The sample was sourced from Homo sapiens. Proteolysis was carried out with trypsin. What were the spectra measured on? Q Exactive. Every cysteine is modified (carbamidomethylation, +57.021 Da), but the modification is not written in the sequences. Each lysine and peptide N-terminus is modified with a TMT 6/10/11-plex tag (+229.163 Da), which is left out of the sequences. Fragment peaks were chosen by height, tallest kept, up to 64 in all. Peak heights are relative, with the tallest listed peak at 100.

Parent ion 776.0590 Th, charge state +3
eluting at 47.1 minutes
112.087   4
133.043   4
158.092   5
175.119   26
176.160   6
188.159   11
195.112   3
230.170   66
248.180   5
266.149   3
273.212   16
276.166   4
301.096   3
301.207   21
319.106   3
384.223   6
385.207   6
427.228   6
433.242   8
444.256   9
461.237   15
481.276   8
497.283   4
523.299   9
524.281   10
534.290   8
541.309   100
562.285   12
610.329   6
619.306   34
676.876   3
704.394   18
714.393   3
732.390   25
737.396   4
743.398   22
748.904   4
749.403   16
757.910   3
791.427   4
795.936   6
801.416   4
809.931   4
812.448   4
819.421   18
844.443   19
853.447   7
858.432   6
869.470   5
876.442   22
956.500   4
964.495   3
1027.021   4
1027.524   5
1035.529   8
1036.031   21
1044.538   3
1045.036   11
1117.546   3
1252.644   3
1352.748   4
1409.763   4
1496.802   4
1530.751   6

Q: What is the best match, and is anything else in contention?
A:
1. ACTGLSGPGSGSKS(ph)PPATR (prob. 99%)

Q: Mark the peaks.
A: y1 175.12, y2 276.17, y4 444.26, y5 541.31, b1 301.21, b2 461.24, b3 562.29, b4 619.31, b5 732.39, b6 819.42, b7 876.44, b10 1117.55, b13++ 809.93, y1-NH3 158.09, y4-NH3 427.23, y5-H2O 523.30, y5-NH3 524.28, y6-H3PO4 610.33, y12-H3PO4 1352.75, y12-H3PO4++ 676.88, y13-H3PO4 1409.76, y14-H3PO4 1496.80, y14-H3PO4++ 748.90, y18-H3PO4++ 964.50, b6-H2O 801.42, b7-H2O 858.43, b14-H3PO4++ 844.44, a1 273.21, a2 433.24, a3 534.29, a5 704.39, a6 791.43, prec-H3PO4+++ 743.40, internal PP 195.11, internal PPA 266.15, internal CTG-H2O 301.10, internal CTG 319.11, immonium R-NH3 112.09, immonium C(cam) 133.04, intact tag 230.17

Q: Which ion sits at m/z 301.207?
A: The annotation at m/z 301.207 is b1, which stands for the first residue (A), charge 1+.

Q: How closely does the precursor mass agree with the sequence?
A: The computed m/z is 776.0591; the error is therefore -0.1 ppm.

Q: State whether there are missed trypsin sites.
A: 1; cleavage was missed after K13.